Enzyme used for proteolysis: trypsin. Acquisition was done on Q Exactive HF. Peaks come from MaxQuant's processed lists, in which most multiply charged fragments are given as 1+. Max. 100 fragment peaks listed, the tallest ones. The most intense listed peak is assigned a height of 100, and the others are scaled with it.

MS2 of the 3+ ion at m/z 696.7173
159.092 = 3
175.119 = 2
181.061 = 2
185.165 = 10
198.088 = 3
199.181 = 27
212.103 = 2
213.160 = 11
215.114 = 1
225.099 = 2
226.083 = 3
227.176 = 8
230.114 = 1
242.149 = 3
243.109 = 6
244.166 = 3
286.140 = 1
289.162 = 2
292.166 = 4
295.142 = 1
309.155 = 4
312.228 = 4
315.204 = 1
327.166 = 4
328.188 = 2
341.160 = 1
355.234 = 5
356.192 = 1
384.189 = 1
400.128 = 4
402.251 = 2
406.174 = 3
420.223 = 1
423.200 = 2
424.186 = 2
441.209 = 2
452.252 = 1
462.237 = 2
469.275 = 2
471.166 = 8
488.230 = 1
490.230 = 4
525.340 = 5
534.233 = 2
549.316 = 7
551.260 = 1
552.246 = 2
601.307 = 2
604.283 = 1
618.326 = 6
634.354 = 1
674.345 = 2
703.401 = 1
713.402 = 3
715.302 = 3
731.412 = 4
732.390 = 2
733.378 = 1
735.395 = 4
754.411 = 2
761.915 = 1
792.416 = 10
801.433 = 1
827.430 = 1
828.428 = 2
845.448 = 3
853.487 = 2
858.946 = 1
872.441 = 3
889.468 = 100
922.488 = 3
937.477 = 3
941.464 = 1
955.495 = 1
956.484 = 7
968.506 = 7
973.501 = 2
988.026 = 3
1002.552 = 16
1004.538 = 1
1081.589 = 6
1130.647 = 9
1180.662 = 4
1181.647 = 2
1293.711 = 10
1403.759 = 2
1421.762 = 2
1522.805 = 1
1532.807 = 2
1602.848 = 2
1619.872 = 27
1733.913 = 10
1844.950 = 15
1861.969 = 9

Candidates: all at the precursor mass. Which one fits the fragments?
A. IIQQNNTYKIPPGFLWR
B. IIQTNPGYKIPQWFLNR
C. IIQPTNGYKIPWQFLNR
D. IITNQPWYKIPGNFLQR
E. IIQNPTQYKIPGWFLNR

Answer: E (IIQNPTQYKIPGWFLNR).

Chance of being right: 99%
Peaks accounted for: 159.092 is immonium W; 175.119 is y1; 199.181 is a2; 212.103 is NP internal; 215.114 is QN-CO internal; 227.176 is b2; 230.114 is TQ internal; 242.149 is IQ internal; 243.109 is QN internal; 289.162 is y2; 292.166 is YK internal; 309.155 is PTQ-H2O internal; 327.166 is PTQ internal; 341.160 is PGW internal; 355.234 is b3; 356.192 is IQN internal; 420.223 is QYK internal; 441.209 is QNPT internal; 452.252 is b4-NH3; 469.275 is b4; 488.230 is PGWF internal; 490.230 is PTQY internal; 549.316 is y4; 618.326 is PTQYK internal; 731.412 is PTQYKI internal; 735.395 is y5; 761.915 is y12++; 792.416 is y6; 801.433 is y13-H2O++; 858.946 is y14-NH3++; 872.441 is y7-NH3; 889.468 is y7; 922.488 is y15-H2O++; 988.026 is y16++; 1002.552 is y8; 1130.647 is y9; 1293.711 is y10; 1421.762 is y11; 1522.805 is y12; 1602.848 is y13-NH3; 1619.872 is y13; 1733.913 is y14; 1844.950 is y15-NH3; 1861.969 is y15